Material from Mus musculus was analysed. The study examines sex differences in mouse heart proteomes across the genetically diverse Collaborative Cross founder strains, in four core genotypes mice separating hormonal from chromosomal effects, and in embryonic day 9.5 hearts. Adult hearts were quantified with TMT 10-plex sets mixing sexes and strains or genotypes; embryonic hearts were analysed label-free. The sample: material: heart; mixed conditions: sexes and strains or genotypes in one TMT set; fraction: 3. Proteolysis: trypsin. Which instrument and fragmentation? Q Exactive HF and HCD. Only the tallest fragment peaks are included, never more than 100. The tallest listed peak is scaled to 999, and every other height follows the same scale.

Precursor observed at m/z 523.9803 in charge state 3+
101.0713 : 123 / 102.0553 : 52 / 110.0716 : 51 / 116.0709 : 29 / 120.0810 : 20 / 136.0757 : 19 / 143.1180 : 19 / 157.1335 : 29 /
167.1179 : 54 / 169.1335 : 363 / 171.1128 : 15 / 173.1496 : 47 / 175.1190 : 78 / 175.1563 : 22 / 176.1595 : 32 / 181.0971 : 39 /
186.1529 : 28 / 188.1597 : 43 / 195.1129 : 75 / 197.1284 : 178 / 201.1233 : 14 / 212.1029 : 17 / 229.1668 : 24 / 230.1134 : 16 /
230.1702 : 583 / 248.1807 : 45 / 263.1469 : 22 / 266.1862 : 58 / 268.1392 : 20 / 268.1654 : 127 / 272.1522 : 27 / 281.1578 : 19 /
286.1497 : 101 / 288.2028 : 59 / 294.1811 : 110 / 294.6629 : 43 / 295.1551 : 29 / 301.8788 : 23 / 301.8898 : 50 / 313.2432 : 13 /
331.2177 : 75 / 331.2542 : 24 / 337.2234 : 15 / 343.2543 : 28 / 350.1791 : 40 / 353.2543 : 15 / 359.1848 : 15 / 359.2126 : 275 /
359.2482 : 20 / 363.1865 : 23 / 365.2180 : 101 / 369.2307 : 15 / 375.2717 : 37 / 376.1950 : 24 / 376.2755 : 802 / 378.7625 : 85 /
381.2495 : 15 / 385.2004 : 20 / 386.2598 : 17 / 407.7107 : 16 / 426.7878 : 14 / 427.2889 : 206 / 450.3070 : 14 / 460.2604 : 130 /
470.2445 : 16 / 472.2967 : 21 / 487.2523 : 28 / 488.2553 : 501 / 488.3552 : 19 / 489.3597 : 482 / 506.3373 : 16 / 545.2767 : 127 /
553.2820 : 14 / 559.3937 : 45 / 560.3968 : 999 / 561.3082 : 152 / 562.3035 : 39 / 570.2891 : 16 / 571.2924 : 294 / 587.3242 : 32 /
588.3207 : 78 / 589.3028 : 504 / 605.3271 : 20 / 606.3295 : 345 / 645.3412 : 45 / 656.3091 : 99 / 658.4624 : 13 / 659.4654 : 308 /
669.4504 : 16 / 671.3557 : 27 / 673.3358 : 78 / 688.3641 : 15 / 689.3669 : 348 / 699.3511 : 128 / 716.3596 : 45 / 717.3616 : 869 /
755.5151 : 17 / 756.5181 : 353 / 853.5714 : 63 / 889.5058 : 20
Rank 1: [TMT6plex]-EETQPPVALK[TMT6plex]
Confidence: confident
PTMs: a TMT 6/10/11-plex tag on the N-terminus and a TMT 6/10/11-plex tag on K10
Formula: C65[13C]8H122N14[15N]2O21
Backbone bonds with an ion: 9 of 9
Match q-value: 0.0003
Protein's organism: Mus musculus
Precursor neutral mass: 1568.919 Da
Order taken from the database: none
Ion assignments: immonium Q at 101.0713, immonium E at 102.0553, internal-VA-CO at 143.1180, internal-PP-CO at 167.1179, internal-PV-CO at 169.1335, internal-VA at 171.1128, internal-PP at 195.1129, internal-PV at 197.1284, internal-TQ-H2O at 212.1029, internal-TQ at 230.1134, tag ion at 230.1702, internal-PVA at 268.1654, internal-PPV at 294.1811, a1 at 331.2177, b1 at 359.2126, y1-NH3 at 359.2482, internal-PPVA at 365.2180, y1 at 376.2755, y5 2+ at 378.7625, internal-PVAL at 381.2495, y6 2+ at 427.2889, a2 at 460.2604, b2-H2O at 470.2445, b2 at 488.2553, y2 at 489.3597, y3 at 560.3968, a3 at 561.3082, b3-H2O at 571.2924, b3 at 589.3028, y4 at 659.4654, a4 at 689.3669, b4-H2O at 699.3511, b4 at 717.3616, y5 at 756.5181, y6 at 853.5714